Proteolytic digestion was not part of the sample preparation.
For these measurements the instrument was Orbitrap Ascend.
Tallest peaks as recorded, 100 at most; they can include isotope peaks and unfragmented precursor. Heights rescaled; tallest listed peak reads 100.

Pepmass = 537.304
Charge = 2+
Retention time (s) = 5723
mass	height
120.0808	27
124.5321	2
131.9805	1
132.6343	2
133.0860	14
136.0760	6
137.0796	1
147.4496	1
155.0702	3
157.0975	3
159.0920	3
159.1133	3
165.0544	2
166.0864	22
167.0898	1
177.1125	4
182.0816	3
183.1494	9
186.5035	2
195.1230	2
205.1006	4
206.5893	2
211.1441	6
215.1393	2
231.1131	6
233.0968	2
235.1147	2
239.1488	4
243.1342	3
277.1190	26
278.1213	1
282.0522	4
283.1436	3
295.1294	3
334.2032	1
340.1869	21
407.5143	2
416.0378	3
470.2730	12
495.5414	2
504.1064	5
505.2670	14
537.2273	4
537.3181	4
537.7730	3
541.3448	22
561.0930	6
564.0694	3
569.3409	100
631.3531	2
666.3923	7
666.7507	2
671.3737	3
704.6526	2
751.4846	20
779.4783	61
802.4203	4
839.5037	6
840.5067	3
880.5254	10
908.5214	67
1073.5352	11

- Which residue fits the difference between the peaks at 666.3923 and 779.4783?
  They sit 113.0860 apart, and that matches leucine or isoleucine (L/I) (residue mass 113.0841).

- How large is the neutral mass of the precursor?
  The m/z less the proton mass (1.00728), all multiplied by 2, is 1072.593 Da.

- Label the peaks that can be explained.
  120.0808 is imm(F); 166.0864 is y1; 167.0898 is y1 M+1; 183.1494 is int PL-28; 211.1441 is int PL; 215.1393 is int LE-28; 243.1342 is int LE; 277.1190 is y2-18; 278.1213 is y2-18 M+1; 295.1294 is y2; 340.1869 is int PLE; 470.2730 is b4; 505.2670 is y4; 541.3448 is a5; 569.3409 is b5; 666.3923 is b6; 751.4846 is a7; 779.4783 is b7; 880.5254 is a8; 908.5214 is b8

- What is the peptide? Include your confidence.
  RLEAVPLEF
Probability correct: 98%